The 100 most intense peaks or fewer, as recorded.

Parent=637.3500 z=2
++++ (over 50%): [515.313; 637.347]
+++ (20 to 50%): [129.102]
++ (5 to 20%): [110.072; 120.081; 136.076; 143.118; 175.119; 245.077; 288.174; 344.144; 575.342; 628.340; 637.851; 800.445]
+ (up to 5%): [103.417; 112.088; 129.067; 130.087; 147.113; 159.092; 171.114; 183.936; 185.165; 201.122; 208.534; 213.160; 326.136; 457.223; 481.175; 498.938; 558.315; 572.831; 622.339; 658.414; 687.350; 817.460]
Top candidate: [+42.0106]-SDVLLEPFRR
Confidence: 80%
Not ruled out: none of these, probability 20%
Measured neutral mass: 1272.685 Da
Peak labels:
| m/z | ion |
|---|---|
| 175.119 | y1 |
| 575.342 | y4 |
| 817.460 | y6 |
| 515.313 | y8++ |
| 572.831 | y9++ |
| 245.077 | b2 |
| 344.144 | b3 |
| 457.223 | b4 |
| 558.315 | y4-NH3 |
| 687.350 | y5-NH3 |
| 800.445 | y6-NH3 |
| 326.136 | b3-H2O |
| 628.340 | precursor-H2O++ |
| 637.347 | precursor++ |
| 185.165 | int. VL-CO |
| 213.160 | int. VL |
| 112.088 | imm R-NH3 |
| 120.081 | imm F |
| 637.851 | precursor++ 13C |

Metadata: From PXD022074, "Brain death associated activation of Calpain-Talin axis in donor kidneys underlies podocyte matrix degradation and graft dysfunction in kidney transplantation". Sample species: Homo sapiens. Sample details: run type: fraction series; material: kidney cortex biopsy, pooled; fraction: gel slice 15. Proteins were cut into peptides with trypsin. These spectra were measured on Q Exactive HF.